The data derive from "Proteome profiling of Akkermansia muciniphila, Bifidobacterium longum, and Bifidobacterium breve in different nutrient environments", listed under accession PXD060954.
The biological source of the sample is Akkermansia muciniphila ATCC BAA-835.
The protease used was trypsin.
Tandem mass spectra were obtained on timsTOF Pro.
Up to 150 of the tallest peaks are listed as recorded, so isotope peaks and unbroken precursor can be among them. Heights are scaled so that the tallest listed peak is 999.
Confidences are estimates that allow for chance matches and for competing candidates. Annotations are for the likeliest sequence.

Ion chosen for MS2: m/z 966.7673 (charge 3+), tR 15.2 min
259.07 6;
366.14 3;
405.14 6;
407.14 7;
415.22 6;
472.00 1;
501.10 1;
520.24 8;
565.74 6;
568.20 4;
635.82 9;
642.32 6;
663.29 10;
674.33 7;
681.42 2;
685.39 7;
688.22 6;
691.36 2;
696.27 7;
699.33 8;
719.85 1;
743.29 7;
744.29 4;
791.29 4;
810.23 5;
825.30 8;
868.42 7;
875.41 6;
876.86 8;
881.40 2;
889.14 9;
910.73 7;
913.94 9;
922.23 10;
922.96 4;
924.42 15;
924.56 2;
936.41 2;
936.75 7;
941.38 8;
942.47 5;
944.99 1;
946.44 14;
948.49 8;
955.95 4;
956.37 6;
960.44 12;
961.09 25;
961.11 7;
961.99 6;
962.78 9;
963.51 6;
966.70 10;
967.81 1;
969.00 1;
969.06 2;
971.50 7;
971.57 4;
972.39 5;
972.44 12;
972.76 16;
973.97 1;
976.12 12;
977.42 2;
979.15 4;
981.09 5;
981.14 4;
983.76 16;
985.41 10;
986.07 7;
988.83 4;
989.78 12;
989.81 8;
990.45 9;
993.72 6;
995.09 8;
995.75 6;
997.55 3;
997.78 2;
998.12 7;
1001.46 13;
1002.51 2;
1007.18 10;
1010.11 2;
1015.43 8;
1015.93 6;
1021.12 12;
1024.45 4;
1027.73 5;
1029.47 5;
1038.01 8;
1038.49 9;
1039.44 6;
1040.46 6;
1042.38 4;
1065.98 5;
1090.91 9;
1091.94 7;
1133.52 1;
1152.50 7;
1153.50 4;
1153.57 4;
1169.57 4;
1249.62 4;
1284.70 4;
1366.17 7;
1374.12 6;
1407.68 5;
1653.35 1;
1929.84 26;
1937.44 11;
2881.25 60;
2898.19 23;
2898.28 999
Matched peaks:
868.42 → y8
1169.57 → y11
405.14 → b3
568.20 → b4
696.27 → b5
825.30 → b6
1929.84 → b16
913.94 → y17-NH3(2+)
259.07 → b2-NH3
961.09 → precursor-NH3(3+)
2898.28 → precursor
Possible identities:
- M(+15.99)QEYQEETGNLYNLEATPAEGTTHR (60%)
- anything else (40%)